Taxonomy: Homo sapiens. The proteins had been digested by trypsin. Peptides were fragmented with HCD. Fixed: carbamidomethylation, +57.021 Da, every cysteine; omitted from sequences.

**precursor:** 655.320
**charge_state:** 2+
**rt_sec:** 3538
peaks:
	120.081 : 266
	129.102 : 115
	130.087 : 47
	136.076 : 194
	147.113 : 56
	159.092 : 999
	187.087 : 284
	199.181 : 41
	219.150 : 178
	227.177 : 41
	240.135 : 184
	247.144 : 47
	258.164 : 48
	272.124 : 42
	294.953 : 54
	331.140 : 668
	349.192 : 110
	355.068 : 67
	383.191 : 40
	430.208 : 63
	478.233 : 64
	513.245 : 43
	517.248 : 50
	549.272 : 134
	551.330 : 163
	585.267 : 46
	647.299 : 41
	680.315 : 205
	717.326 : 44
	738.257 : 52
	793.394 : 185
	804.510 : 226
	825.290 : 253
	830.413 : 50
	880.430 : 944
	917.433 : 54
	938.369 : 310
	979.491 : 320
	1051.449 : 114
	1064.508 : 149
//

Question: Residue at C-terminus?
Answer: Lysine, written K.

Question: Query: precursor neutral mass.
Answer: Multiplying (m/z − 1.00728) by 2 gives a neutral mass of 1308.625 Da.

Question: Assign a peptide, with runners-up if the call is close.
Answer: {"SGWVSIMAEAMK": "99%"}

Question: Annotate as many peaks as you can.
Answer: y1-H2O = 129.102, y1-NH3 = 130.087, y1 = 147.113, immonium W = 159.092, internal AEA = 272.124, b3 = 331.140, y3 = 349.192, b4 = 430.208, y4 = 478.233, b5 = 517.248, y5 = 549.272, y6 = 680.315, y7 = 793.394, y8 = 880.430, y9 = 979.491

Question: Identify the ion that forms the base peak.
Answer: Identity of m/z 159.092: immonium W - the immonium ion of tryptophan.

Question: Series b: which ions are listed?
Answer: b3, b4 and b5.

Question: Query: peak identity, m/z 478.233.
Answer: For m/z 478.233, the assignment is y4: the last 4 residues (EAMK), charge 1+.